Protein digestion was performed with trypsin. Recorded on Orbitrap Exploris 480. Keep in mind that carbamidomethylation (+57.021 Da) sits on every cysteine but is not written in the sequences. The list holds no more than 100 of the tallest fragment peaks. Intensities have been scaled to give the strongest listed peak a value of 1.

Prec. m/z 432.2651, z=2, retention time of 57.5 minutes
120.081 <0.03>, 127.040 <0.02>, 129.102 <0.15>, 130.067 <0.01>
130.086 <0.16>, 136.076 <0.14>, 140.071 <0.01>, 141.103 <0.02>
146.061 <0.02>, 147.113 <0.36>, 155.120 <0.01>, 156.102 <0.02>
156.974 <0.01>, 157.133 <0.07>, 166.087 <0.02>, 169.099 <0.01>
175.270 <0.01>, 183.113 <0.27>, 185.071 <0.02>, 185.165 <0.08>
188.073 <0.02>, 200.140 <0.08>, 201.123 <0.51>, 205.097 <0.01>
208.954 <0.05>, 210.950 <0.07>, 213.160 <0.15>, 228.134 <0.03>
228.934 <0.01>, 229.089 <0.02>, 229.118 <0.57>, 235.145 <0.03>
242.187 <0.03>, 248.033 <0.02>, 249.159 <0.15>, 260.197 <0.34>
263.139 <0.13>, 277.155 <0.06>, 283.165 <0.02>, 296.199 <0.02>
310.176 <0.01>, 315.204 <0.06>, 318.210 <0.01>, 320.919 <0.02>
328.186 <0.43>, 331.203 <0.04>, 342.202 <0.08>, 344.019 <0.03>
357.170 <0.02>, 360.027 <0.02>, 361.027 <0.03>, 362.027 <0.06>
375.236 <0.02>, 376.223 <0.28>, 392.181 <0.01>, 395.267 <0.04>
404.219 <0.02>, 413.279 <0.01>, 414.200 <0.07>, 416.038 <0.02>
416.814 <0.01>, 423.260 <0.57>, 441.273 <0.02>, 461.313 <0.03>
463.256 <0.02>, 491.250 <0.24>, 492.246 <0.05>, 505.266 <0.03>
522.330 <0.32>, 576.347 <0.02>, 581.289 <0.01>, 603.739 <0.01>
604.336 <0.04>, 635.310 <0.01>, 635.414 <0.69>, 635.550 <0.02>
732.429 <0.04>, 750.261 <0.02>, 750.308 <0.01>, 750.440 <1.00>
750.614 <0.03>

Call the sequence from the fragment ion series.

The 2+ precursor at m/z 432.2651 corresponds to a neutral mass of 862.516 Da.

The y ladder begins at 19.018 (water plus a proton) and is read from the C-terminus:
y1 147.113: +128.095 = K
y2 260.197: +113.084 = L/I
y3 423.260: +163.063 = Y
y4 522.330: +99.070 = V
y5 635.414: +113.084 = L/I
y6 750.440: +115.026 = D
MH+ minus the last y ion: 113.08 = L/I

With a proton (1.007) as the starting point, the b ladder from the N-terminus reads:
b2 229.118: +228.111 = a gap (could be D + L/I, or E + V, or M + P, in either order)
b3 342.202: +113.084 = L/I
b4 441.273: +99.071 = V
b5 604.336: +163.063 = Y
MH+ minus water minus the last b ion: 241.18 = a gap (could be K + L/I, in either order)

The spectrum is assigned to LDLVYIK, calculated mass 862.516 Da. Note that the steps do not separate L from I.

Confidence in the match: confident, 99%
Interpreted peaks:
147.113 y1
260.197 y2
423.260 y3
522.330 y4
635.414 y5
318.210 y5^2
750.440 y6
229.118 b2
342.202 b3
441.273 b4
604.336 b5
129.102 y1-H2O
130.086 y1-NH3
242.187 y2-H2O
732.429 y6-H2O
201.123 a2
413.279 a4
185.165 internal-LV-CO
213.160 internal-LV
235.145 internal-VY-CO
249.159 internal-YI-CO
263.139 internal-VY
277.155 internal-YI
328.186 internal-DLV
376.223 internal-LVY
491.250 internal-DLVY
136.076 immonium Y